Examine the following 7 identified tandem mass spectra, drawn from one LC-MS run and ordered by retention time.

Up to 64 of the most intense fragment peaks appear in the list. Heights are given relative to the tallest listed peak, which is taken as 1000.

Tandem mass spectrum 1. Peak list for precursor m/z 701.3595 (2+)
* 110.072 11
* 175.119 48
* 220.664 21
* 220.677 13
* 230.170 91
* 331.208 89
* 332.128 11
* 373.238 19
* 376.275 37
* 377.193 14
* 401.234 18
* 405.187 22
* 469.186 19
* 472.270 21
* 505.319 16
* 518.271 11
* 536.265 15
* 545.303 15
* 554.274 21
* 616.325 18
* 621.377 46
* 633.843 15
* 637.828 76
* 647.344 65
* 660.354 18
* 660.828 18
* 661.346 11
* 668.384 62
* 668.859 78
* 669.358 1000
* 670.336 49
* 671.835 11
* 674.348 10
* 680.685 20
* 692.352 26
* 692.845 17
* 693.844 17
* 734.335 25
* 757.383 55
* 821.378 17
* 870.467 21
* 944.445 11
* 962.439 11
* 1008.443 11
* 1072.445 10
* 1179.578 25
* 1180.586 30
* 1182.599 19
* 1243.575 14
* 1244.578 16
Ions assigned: cleaved tag at 230.17, a2 at 373.24, y1 at 376.28, b2 at 401.23, b3 at 472.27, y2 at 505.32, y3 at 668.38, prec-CH4SO²⁺ at 669.36, b5-CH4SO at 670.34, prec-H2O²⁺ at 692.35, prec-NH3²⁺ at 692.85, b5 at 734.34, b7-CH4SO at 962.44
Suggested sequence: [TMT6plex]-GNAM[Oxidation]DYEK[TMT6plex]
ID confidence: very likely, 90%
Cleavages seen: 5 of 7
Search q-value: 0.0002
From protein: Choline dehydrogenase (betA, A0ABX6NM91)
Protein's organism: Oceanidesulfovibrio marinus
Observed mass: 1400.704 Da

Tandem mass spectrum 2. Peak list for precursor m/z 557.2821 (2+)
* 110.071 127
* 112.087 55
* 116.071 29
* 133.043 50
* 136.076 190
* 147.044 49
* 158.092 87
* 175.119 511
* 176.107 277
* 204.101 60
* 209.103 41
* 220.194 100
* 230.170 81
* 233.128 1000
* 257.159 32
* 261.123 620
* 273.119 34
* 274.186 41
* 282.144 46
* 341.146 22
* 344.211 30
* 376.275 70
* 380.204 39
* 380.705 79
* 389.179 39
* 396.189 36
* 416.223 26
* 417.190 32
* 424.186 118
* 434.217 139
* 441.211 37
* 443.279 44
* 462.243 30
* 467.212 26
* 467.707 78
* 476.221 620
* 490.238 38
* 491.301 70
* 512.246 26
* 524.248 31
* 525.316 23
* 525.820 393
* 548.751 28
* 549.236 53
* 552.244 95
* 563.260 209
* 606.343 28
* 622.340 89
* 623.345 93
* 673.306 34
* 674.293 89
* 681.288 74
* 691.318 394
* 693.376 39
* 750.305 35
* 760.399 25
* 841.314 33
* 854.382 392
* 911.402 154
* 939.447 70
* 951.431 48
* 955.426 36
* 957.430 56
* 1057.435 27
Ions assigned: imm R-NH3 at 112.09, imm Y at 136.08, y1-NH3 at 158.09, y1 at 175.12, cleaved tag at 230.17, y2-NH3 at 273.12, b1 at 344.21, b2 at 443.28, b3 at 606.34, b4 at 693.38, b6 at 939.45
Suggested sequence: [TMT6plex]-NVYSMDR
ID confidence: very likely, 90%
Cleavages seen: 5 of 6
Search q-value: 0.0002
From protein: Argininosuccinate synthase (argG, A0A6P1ZFM9)
Protein's organism: Oceanidesulfovibrio marinus
Observed mass: 1112.550 Da

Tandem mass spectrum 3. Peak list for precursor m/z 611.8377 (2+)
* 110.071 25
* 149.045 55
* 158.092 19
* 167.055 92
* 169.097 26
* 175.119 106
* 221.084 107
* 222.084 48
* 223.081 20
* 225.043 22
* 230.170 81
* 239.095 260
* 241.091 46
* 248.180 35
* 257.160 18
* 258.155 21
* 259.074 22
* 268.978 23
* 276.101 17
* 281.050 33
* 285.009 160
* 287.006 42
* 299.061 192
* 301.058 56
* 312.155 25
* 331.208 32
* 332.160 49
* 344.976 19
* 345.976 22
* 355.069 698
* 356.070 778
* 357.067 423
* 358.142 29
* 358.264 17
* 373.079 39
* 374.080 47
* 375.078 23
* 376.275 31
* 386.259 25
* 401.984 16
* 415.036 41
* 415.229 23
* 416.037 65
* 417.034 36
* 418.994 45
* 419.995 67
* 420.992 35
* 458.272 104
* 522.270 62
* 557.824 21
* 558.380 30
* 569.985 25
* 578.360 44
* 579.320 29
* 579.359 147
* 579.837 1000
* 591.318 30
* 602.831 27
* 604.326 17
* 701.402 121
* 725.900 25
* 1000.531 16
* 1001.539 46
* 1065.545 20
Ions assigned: y1-NH3 at 158.09, y1 at 175.12, cleaved tag at 230.17, y2-NH3 at 257.16, a2 at 358.26, b2 at 386.26, y4-CH4SO at 458.27, y4 at 522.27, prec-CH4SO²⁺ at 579.84, prec-H2O²⁺ at 602.83, b5 at 701.40
Suggested sequence: [TMT6plex]-GVTVDTM[Oxidation]VR
ID confidence: very likely, 90%
Cleavages seen: 3 of 8
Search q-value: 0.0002
From protein: Universal stress protein (DQK91_02470, A0A6P1ZNJ7)
Protein's organism: Oceanidesulfovibrio marinus
Observed mass: 1221.661 Da

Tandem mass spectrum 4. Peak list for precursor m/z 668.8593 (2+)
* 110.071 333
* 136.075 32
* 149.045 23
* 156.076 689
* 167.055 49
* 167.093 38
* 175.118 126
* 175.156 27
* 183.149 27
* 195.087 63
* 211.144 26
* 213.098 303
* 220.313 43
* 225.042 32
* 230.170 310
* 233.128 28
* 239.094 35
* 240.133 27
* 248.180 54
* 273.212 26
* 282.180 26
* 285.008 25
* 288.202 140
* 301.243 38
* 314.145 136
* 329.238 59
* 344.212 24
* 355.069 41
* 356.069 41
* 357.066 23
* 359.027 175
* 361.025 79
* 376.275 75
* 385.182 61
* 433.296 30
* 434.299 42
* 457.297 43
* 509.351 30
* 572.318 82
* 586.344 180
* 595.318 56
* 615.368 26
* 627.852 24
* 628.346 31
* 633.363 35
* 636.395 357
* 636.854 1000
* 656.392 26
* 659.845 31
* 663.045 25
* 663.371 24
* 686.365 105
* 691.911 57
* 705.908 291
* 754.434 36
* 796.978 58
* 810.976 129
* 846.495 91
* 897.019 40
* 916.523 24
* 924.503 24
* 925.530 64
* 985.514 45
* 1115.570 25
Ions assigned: y1 at 175.12, cleaved tag at 230.17, y2 at 288.20, b1 at 344.21, b4 at 615.37, prec-H2O²⁺ at 659.85, b8-CH4SO at 985.51
Suggested sequence: [TMT6plex]-NTGLSM[Oxidation]AEIR
ID confidence: very likely, 90%
Cleavages seen: 4 of 9
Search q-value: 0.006
From protein: Carbohydrate kinase family protein (DQK91_09390, A0A6P1ZHZ5)
Protein's organism: Oceanidesulfovibrio marinus
Observed mass: 1335.704 Da

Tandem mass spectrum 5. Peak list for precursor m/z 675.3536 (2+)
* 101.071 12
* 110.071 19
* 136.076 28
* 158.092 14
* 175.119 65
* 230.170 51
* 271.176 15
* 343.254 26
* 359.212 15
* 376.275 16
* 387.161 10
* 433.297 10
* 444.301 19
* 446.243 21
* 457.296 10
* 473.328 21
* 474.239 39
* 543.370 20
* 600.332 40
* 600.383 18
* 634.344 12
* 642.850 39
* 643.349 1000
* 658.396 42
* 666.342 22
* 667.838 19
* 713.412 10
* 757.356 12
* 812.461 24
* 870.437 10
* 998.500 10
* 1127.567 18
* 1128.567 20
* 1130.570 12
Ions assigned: imm Q at 101.07, y1-NH3 at 158.09, y1 at 175.12, cleaved tag at 230.17, y2-NH3 at 271.18, b1 at 359.21, a2 at 446.24, b2 at 474.24, y5 at 600.38, prec-CH4SO²⁺ at 643.35, prec-H2O²⁺ at 666.34, b5-CH4SO at 757.36, y7-CH4SO at 812.46, b6-CH4SO at 870.44, b7-CH4SO at 998.50
Suggested sequence: [TMT6plex]-EDM[Oxidation]EALQLR
ID confidence: very likely, 90%
Cleavages seen: 4 of 8
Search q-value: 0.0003
Observed mass: 1348.693 Da

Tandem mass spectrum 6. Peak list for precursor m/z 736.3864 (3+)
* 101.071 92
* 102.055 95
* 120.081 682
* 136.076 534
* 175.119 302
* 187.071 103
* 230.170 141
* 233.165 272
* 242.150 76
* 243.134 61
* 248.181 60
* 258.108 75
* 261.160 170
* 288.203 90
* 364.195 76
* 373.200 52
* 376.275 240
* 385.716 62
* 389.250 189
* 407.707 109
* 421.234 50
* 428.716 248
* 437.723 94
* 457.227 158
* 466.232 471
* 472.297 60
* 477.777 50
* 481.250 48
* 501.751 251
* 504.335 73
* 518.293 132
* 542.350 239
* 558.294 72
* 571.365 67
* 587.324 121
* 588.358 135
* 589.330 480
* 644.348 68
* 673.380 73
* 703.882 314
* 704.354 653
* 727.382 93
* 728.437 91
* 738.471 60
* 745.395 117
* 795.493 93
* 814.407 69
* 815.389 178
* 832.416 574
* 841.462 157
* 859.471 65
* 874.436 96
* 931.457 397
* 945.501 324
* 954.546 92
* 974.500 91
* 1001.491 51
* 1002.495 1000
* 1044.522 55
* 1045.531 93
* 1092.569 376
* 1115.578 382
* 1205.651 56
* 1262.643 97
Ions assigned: imm Q at 101.07, imm E at 102.06, imm F at 120.08, y1 at 175.12, cleaved tag at 230.17, int(GAI) at 242.15, int(EGA) at 258.11, y2 at 288.20, y3 at 389.25, y7-NH3²⁺ at 407.71, b2 at 472.30, y4 at 518.29, b3 at 587.32, y5 at 589.33, b4 at 644.35, b5-H2O at 727.38, b5 at 745.40, y7-NH3 at 814.41, b6 at 874.44, b7 at 931.46, a8 at 974.50, b8 at 1002.50, b9 at 1115.58, b10 at 1262.64
Suggested sequence: [TMT6plex]-LEDGTEGAIFLQNAETIR with an M+1 precursor
ID confidence: very likely, 90%
Cleavages seen: 14 of 17
Observed mass: 2206.137 Da (M+1 peak)

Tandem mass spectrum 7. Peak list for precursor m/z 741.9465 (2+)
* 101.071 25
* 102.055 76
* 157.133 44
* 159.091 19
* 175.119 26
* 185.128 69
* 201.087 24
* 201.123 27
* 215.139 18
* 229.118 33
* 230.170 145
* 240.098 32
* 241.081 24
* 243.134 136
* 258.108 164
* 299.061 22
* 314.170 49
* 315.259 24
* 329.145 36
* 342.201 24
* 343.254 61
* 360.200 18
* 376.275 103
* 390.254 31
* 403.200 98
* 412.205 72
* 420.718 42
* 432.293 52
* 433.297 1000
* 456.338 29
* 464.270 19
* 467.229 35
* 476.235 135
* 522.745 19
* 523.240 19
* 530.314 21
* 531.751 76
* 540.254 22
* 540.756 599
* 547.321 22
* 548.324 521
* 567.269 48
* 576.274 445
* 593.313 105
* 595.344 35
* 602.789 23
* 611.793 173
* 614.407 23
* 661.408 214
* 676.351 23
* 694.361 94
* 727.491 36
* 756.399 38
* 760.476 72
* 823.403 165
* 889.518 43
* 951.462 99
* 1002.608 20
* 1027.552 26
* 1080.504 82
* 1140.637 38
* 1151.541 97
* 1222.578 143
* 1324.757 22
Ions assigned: imm E at 102.06, y1 at 175.12, cleaved tag at 230.17, a1 at 315.26, b1 at 343.25, y3 at 360.20, b2 at 456.34, b4 at 614.41, b5 at 727.49, y7 at 756.40, y10 at 1027.55, y11 at 1140.64
Suggested sequence: [TMT6plex]-LLGTIPGLENAR
ID confidence: very likely, 90%
Cleavages seen: 6 of 11
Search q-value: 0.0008
From protein: tRNA uridine 5-carboxymethylaminomethyl modification enzyme MnmG (mnmG, A0ABX6NBS9)
Protein's organism: Oceanidesulfovibrio marinus
Observed mass: 1481.878 Da
Another precursor seems to contribute: [TMT6plex]-SFETEQEAALEVLNGK[TMT6plex], charge 3, m/z 741.74; its peaks: y1 at 376.28, y2 at 433.30, b2 at 464.27, b3 at 593.31, b4 at 694.36, b5 at 823.40, b6 at 951.46, b7 at 1080.50, b8 at 1151.54, b9 at 1222.58

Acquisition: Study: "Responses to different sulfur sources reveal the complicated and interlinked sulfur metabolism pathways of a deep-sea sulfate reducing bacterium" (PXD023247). Taxonomy: Oceanidesulfovibrio marinus. Conditions of this sample: run type: fraction series; strain: CS1; material: cells. The digesting enzyme was trypsin. Mass spectrometer: Q Exactive Plus. Fragmentation method: HCD.